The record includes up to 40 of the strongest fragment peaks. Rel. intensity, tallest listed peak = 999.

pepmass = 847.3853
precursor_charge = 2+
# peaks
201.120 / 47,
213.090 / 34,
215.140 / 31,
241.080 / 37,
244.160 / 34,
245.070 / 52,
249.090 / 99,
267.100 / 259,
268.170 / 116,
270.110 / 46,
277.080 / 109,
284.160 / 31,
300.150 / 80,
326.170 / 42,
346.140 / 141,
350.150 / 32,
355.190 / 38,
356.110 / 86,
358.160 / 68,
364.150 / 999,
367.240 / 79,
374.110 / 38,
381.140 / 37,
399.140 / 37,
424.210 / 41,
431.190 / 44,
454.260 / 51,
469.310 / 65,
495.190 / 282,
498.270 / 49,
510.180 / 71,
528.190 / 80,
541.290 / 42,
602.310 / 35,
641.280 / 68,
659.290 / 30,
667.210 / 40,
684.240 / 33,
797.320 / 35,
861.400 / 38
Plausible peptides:
1. EEDATLSSPAVVMPTM[+15.9949] (likely, 75%)
2. another sequence or form (unlikely, 25%)
Neutral mass: 1692.756 Da
Fragment matches: y3+ = 364.150, y4+ = 495.190, y2+ = 267.100, y3-H2O+ = 346.140, y2-H2O+ = 249.090, b3-H2O+ = 356.110, b5-H2O+ = 528.190, b6-H2O+ = 641.280, b2-H2O+ = 241.080, internal-TL = 215.140, b6+ = 659.290

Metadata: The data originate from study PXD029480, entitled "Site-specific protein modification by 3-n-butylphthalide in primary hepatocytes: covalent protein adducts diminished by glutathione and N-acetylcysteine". Origin (species): Rattus norvegicus. Enzyme: trypsin. Spectrometer: Q Exactive HF-X.